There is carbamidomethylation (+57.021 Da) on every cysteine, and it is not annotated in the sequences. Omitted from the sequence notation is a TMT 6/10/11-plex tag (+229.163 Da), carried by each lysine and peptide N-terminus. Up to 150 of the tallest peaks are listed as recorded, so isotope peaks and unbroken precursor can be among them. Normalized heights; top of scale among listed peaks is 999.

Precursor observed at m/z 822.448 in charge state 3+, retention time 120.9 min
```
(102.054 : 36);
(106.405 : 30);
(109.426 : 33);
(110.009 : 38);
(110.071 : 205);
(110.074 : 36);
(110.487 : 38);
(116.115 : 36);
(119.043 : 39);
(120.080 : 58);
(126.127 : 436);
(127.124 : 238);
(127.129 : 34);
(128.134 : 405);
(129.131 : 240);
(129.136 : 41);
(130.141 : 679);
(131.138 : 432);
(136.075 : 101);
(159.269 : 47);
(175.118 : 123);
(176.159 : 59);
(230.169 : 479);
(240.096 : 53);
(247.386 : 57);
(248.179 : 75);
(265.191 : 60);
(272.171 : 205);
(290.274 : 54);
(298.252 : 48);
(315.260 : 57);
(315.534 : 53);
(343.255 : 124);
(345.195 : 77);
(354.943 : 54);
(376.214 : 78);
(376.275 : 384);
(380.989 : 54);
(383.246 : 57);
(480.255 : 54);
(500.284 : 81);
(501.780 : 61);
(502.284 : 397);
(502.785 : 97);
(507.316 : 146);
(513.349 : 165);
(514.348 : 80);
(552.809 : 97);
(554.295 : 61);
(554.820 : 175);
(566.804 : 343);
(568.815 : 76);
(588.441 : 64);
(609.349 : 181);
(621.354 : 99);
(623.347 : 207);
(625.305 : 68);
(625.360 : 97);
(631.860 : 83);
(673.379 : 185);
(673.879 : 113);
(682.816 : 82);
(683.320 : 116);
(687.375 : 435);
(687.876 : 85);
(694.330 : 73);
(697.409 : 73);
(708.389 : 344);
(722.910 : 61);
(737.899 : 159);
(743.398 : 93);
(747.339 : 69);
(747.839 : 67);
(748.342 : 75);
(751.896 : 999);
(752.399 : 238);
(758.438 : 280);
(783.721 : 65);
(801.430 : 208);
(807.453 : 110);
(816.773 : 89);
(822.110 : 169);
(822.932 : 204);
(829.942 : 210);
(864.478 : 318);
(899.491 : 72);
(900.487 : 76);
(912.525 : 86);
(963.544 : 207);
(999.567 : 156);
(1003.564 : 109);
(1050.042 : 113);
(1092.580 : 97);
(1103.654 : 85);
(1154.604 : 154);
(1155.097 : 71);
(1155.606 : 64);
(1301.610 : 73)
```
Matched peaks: y1 (376.275); y2 (507.316); y3 (621.354); y4 (708.389); y5 (807.453); y6 (864.478); y7 (963.544); y8 (1092.580); b1 (345.195); b4 (1003.564); b4 2+ (502.284); b5 2+ (566.804); b6 2+ (623.347); b7 2+ (687.375); b8 2+ (751.896); b9 2+ (801.430); b10 2+ (829.942); p-NH3 3+ (816.773); imm. E (102.054); intact tag (230.169); reporter ion (126.127); reporter ion (127.124); reporter ion (127.129); reporter ion (128.134); reporter ion (129.131); reporter ion (129.136); reporter ion (130.141); reporter ion (131.138); b4 2+ M+1 (502.785); b7 2+ M+1 (687.876); b8 2+ M+1 (752.399)
Sequence: DKWDELQEVGVSNMK (confidence 0.99)
Modifications: only the fixed ones
Monoisotopic mass: 2464.3240 Da
Intensity explained: 58%
Bonds covered: 12 of 14
Protein's organism: Felis catus

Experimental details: organism=Felis catus. Digested with trypsin. Instrument = Orbitrap Fusion Lumos.